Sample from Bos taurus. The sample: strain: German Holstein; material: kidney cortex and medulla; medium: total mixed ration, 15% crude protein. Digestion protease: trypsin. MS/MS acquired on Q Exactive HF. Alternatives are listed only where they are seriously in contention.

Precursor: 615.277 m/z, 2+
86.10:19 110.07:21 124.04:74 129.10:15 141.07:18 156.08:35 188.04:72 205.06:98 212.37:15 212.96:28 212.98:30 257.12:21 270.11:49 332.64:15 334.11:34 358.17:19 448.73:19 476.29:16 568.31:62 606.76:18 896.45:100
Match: GM(+15.99)EPGSSPLTTH
ID confidence: secure
Other contenders: -
Modifications: oxidation on M2; Molecular formula: C50H80N14O20S; Explained intensity: 66%; Bond coverage: 6 of 11; Source protein: 5-hydroxyisourate hydrolase (URAH, A0A3Q1MKT2); Protein positions: 169-180; Precursor neutral mass: 1228.539 Da; Cleavage: one end was not made by the enzyme; Residues the ladder does not order: G1-M2, P4-S7, P8-L9
Assignments: y9 = 896.45 | b2 = 205.06 | y5 = 568.31 | b3-CH4SO = 270.11 | y1 = 156.08 | b3 = 334.11 | y2 = 257.12 | immonium H = 110.07 | immonium L/I = 86.10 | y9^2 = 448.73 | y3 = 358.17 | prec-NH3^2 = 606.76 | b2-CH4SO = 141.07